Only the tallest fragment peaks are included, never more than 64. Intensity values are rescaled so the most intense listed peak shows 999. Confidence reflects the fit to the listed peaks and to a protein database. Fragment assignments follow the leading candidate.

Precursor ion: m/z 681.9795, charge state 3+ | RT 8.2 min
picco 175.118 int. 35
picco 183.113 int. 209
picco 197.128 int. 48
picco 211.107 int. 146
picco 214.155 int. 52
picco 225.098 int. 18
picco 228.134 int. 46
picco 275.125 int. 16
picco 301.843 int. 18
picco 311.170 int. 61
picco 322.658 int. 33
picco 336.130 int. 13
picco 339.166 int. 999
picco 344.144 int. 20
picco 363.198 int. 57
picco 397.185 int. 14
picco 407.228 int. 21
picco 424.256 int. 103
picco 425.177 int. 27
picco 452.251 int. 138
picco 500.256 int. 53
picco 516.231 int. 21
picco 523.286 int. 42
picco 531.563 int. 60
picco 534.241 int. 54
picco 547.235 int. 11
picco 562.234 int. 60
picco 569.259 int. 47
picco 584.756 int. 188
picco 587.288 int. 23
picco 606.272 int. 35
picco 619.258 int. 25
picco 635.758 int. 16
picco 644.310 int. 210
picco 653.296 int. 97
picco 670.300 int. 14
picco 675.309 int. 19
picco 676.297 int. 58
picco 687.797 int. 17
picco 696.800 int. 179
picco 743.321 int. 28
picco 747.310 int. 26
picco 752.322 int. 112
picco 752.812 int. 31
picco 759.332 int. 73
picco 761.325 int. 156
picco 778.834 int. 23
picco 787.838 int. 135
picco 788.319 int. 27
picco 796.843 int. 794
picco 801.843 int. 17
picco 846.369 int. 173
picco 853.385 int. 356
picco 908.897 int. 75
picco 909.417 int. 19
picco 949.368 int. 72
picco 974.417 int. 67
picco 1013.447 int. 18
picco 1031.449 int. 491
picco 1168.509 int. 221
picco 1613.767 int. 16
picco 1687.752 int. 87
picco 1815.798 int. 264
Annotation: 175.12 = y1 +R, 363.20 = y3 +ST, 500.26 = y4 +H, 587.29 = y5 +S, 644.31 = y6 +G, 322.66 = y6++, 759.33 = y7 +D, 846.37 = y8 +S, 1031.45 = y10 +GQ, 516.23 = y10++, 1168.51 = y11 +H, 584.76 = y11++, 696.80 = y13++ +SH, 761.33 = y14++ +E, 796.84 = y15++ +A, 853.39 = y16++ +I, 569.26 = y16+++, 211.11 = b2 +[Gln->pyro-Glu]-QV, 339.17 = b3 +Q, 452.25 = b4 +I, 523.29 = b5 +A, 687.80 = y13-H2O++, 752.32 = y14-H2O++, 752.81 = y14-NH3++, 787.84 = y15-H2O++, 1687.75 = y16-H2O, 1815.80 = y17-H2O, 908.90 = y17-NH3++, 183.11 = a2, 311.17 = a3, 424.26 = a4, 676.30 = p-NH3+++, 225.10 = int(SH), 228.13 = int(VQ), 275.13 = int(HH), 425.18 = int(AESH)
Potential peptides:
1. [Gln->pyro-Glu]-QVQIAESHHGQSDGSHSTR | 0.99
Modified residues: cyclisation to pyroglutamate on the N-terminus
Molecular formula: C82H126N30O32
Monoisotopic mass: 2042.9154 Da
Backbone bonds with an ion: 14 of 18
From protein: Uncharacterized protein (SMACR_01469, A0A8S8ZTA1)
Residues: 773-791
Order not shown by the fragments: Q1-V2, S7-H8, G10-Q11, S17-T18

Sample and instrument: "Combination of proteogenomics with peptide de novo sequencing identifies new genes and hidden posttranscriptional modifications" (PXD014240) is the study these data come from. Sampled organism(s): Sordaria macrospora. Sample conditions: strain: R19027 (wild type); genotype: wild type; genome: PRJNA391581; material: mycelium; time: 7 days; medium: BMM liquid medium; method: trypsin digestion, pH 8. Digestion was done with trypsin.